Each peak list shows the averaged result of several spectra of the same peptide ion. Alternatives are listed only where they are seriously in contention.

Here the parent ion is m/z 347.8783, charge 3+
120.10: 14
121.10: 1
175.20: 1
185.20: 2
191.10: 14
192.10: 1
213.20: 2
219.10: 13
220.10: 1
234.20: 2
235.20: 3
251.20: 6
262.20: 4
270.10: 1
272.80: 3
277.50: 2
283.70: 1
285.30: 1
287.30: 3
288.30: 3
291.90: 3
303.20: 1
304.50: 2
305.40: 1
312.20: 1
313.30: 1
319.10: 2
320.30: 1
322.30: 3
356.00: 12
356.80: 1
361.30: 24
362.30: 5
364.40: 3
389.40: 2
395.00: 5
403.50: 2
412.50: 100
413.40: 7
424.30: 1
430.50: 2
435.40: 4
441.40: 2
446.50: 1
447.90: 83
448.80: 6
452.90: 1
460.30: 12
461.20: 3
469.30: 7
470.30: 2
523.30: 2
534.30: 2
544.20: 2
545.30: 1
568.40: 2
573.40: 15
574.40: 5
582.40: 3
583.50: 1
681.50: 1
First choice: FALHLVVSR
Match probability: 99%
Not ruled out: none
PTMs: none | Chemical formula: C49H80N14O11 | Matched intensity: 79% | Cleavages seen: 7 of 8 | Protein: Bifunctional uridylyltransferase/uridylyl-removing enzyme (glnD, P27249) | Taxon: Escherichia coli | Order not fixed by the main ion series: S8-R9
Fragment matches: 262.20 y2 | 361.30 y3 | 460.30 y4 | 573.40 y5 | 287.30 y5++ | 356.00 y6++ | 412.50 y7++ | 447.90 y8++ | 219.10 b2 | 469.30 b4 | 235.20 b4++ | 582.40 b5 | 291.90 b5++ | 191.10 a2 | 120.10 immonium F | 362.30 y3 isotope | 461.20 y4 isotope | 470.30 b4 isotope | 574.40 y5 isotope | 583.50 b5 isotope

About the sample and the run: The biological material was derived from Escherichia coli. The peptide ions were fragmented by CID. MS2 resolution: low (0.5 m/z tolerance).